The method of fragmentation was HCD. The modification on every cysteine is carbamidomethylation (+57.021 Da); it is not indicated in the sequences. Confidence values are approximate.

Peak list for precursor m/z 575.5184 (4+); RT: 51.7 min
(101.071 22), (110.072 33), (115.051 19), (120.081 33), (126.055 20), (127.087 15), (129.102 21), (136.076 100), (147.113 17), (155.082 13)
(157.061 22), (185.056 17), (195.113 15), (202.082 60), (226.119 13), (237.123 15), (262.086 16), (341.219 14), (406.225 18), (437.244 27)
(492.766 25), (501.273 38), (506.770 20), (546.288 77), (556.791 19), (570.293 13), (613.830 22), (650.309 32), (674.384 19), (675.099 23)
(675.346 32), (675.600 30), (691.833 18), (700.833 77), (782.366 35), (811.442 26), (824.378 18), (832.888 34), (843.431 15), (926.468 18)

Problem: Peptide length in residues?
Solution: It contains 20 residues.

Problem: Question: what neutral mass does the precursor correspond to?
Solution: 2298.044 Da [(m/z − 1.00728) × 4].

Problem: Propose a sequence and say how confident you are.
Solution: SNFGTQTYTCNVDHKPSNTK (secure, 99%)

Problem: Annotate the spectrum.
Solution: {"147.11": "y1", "546.29": "y5", "674.38": "y6", "811.44": "y7", "406.23": "y7²⁺", "926.47": "y8", "570.29": "y10²⁺", "650.31": "y11²⁺", "700.83": "y12²⁺", "782.37": "y13²⁺", "832.89": "y14²⁺", "202.08": "b2", "129.10": "y1-H2O", "691.83": "y12-H2O²⁺", "824.38": "y14-NH3²⁺", "185.06": "b2-NH3", "262.09": "int. TC", "101.07": "Q immonium", "110.07": "H immonium", "120.08": "F immonium", "136.08": "Y immonium"}

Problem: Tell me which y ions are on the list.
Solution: y1, y5, y6, y7, y8, y10, y11, y12, y13 and y14.